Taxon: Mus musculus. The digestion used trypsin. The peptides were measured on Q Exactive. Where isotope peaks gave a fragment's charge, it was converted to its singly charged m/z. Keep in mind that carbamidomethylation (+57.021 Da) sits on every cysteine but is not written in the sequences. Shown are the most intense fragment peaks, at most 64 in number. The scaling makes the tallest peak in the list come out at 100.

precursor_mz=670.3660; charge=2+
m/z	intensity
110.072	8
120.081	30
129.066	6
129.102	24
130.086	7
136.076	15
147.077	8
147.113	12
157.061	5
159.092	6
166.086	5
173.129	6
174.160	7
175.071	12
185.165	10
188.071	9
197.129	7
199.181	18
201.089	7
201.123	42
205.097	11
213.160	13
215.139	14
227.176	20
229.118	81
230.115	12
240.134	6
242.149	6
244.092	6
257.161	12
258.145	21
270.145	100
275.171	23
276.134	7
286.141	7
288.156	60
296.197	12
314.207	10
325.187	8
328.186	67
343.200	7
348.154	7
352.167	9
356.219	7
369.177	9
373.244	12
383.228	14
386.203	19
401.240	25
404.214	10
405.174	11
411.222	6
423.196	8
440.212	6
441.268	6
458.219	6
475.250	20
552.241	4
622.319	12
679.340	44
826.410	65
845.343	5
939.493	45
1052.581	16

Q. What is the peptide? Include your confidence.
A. SSLLLFGFAEQK (confident, 99%)

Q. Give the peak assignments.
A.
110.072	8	?
120.081	30	imm F
129.066	6	?
129.102	24	y1-H2O+
130.086	7	y1-NH3+
136.076	15	?
147.077	8	a2+
147.113	12	y1+
157.061	5	b2-H2O+
159.092	6	?
166.086	5	?
173.129	6	internal-SL-CO
174.160	7	?
175.071	12	b2+
185.165	10	?
188.071	9	?
197.129	7	?
199.181	18	internal-LL-CO
201.089	7	?
201.123	42	internal-SL
205.097	11	internal-FG
213.160	13	?
215.139	14	?
227.176	20	internal-LL
229.118	81	?
230.115	12	?
240.134	6	?
242.149	6	?
244.092	6	?
257.161	12	y2-H2O+
258.145	21	y2-NH3+
270.145	100	b3-H2O+
275.171	23	y2+
276.134	7	internal-GFA
286.141	7	?
288.156	60	b3+
296.197	12	internal-SLL-H2O
314.207	10	internal-SLL
325.187	8	?
328.186	67	?
343.200	7	?
348.154	7	internal-FAE
352.167	9	internal-FGF
356.219	7	?
369.177	9	?
373.244	12	a4+
383.228	14	b4-H2O+
386.203	19	y3-H2O+
401.240	25	b4+
404.214	10	y3+
405.174	11	internal-GFAE
411.222	6	?
423.196	8	?
440.212	6	?
441.268	6	?
458.219	6	?
475.250	20	y4+
552.241	4	?
622.319	12	y5+
679.340	44	y6+
826.410	65	y7+
845.343	5	?
939.493	45	y8+
1052.581	16	y9+